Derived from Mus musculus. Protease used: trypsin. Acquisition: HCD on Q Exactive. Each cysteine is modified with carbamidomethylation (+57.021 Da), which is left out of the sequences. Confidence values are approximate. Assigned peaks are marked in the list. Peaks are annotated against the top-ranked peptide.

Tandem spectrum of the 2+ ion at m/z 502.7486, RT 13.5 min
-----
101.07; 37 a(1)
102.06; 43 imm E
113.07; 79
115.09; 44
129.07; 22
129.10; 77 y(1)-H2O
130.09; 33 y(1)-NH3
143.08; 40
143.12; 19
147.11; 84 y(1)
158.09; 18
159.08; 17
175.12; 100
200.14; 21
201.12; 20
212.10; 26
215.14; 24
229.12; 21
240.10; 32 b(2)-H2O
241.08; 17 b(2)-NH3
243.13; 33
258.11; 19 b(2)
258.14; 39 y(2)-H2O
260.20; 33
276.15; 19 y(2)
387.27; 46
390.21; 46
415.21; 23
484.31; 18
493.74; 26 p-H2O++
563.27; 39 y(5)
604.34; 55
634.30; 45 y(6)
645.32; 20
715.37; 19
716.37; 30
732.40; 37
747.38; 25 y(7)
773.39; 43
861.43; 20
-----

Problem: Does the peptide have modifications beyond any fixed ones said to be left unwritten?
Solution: Nope.

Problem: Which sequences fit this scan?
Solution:
1) QELASAEEK 0.99